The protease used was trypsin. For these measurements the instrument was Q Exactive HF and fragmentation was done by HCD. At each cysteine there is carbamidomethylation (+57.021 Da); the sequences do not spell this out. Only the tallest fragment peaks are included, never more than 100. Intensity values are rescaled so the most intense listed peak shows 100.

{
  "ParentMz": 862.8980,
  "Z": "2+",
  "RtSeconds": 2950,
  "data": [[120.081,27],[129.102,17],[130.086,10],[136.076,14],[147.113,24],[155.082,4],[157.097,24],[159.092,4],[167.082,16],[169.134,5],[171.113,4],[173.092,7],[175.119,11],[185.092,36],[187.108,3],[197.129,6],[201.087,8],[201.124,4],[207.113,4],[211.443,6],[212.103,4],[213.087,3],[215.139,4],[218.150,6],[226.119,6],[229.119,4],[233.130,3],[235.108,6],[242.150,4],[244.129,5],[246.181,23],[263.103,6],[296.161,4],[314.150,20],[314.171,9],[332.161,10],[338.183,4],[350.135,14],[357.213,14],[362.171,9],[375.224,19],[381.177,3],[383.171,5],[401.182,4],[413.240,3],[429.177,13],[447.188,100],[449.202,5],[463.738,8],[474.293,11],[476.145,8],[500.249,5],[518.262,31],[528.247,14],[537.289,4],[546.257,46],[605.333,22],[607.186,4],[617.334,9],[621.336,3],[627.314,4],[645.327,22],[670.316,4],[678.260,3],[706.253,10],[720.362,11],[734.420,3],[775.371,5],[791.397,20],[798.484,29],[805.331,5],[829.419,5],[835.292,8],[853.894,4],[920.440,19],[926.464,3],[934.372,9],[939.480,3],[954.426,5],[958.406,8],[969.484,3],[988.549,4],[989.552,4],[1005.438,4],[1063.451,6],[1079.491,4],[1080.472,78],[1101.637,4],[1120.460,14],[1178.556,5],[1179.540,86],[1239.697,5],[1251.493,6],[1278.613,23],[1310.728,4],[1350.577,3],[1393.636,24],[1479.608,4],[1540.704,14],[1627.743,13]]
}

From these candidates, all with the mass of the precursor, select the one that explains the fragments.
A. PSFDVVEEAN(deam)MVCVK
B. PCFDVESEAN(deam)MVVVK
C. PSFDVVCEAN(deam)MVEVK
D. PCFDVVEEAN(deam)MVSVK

Answer: C (PSFDVVCEAN(deam)MVEVK).

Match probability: 99%
Interpreted peaks:
120.08: immonium F
129.10: y1-H2O
130.09: y1-NH3
147.11: y1
157.10: a2
167.08: b2-H2O
173.09: int. EA-CO
185.09: b2
201.09: int. EA
201.12: int. VE-CO
207.11: int. SF-CO
229.12: int. VE
235.11: int. SF
246.18: y2
263.10: int. FD
314.15: b3-H2O
314.17: int. DVV
332.16: b3
350.14: int. SFD
357.21: y3-H2O
362.17: int. FDV
375.22: y3
429.18: b4-H2O
447.19: b4
449.20: int. SFDV
474.29: y4
476.15: int. CEAN(deam)
518.26: a5
528.25: b5-H2O
546.26: b5
605.33: y5
617.33: a6
627.31: b6-H2O
645.33: b6
720.36: y6
791.40: y7
853.89: parent-H2O++
920.44: y8
1005.44: b9
1063.45: y9-NH3
1080.47: y9
1120.46: b10
1179.54: y10
1251.49: b11
1278.61: y11
1350.58: b12
1393.64: y12
1479.61: b13
1540.70: y13
1627.74: y14